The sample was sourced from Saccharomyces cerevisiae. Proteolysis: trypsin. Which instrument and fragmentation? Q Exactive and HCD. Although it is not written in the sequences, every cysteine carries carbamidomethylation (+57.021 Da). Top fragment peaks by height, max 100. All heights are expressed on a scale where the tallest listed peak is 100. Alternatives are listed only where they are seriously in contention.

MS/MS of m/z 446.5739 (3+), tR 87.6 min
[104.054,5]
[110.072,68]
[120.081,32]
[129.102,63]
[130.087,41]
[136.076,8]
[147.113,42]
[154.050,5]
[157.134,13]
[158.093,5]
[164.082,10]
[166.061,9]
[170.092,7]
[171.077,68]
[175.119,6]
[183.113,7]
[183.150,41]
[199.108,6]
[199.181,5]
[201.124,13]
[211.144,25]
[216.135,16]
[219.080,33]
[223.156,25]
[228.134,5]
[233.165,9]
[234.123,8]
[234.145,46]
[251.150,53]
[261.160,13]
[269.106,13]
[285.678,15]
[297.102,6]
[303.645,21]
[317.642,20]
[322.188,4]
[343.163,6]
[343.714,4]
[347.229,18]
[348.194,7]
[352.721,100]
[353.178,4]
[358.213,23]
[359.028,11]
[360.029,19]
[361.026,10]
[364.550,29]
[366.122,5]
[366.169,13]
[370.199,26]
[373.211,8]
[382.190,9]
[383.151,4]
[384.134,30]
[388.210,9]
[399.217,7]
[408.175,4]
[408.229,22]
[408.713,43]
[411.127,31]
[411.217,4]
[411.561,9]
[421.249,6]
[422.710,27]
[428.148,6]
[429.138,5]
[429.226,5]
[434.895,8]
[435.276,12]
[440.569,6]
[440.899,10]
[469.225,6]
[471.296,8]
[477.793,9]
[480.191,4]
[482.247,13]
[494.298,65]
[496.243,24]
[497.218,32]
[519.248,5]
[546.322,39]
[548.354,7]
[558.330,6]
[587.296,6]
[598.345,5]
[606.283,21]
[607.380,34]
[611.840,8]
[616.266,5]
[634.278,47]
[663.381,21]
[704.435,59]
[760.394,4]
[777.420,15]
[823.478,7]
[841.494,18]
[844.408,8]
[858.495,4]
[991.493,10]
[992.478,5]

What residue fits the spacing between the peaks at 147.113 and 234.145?
A gap of 87.032 fits serine (S), residue mass 87.032.

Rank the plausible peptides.
N(deam)MHLHPLFLSK (high)

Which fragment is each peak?
- M immonium, 104.054
- H immonium, 110.072
- F immonium, 120.081
- y1-H2O, 129.102
- y1-NH3, 130.087
- y1, 147.113
- internal-LS-H2O, 183.113
- internal-PL-CO, 183.150
- internal-LS, 201.124
- internal-PL, 211.144
- y2-H2O, 216.135
- a2, 219.080
- internal-HL-CO, 223.156
- internal-LF-CO, 233.165
- y2, 234.145
- internal-HL, 251.150
- internal-LF, 261.160
- internal-MH, 269.106
- b5^2+, 317.642
- y6-H2O^2+, 343.714
- y3, 347.229
- internal-FLS, 348.194
- y6^2+, 352.721
- internal-PLF, 358.213
- y9^3+, 364.550
- b3-H2O, 366.122
- b6^2+, 366.169
- internal-MHL, 382.190
- b3, 384.134
- internal-HLH, 388.210
- y10^3+, 408.229
- y7^2+, 421.249
- b7^2+, 422.710
- p-H2O^3+, 440.569
- p-NH3^3+, 440.899
- a4, 469.225
- internal-PLFL, 471.296
- y8^2+, 477.793
- b4-NH3, 480.191
- y4, 494.298
- b8^2+, 496.243
- b4, 497.218
- internal-MHLH, 519.248
- y9^2+, 546.322
- internal-PLFLS, 558.330
- b10-H2O^2+, 587.296
- a5, 606.283
- y5, 607.380
- y10^2+, 611.840
- b5-H2O, 616.266
- b5, 634.278
- y6, 704.435
- y7-H2O, 823.478
- y7, 841.494
- b7, 844.408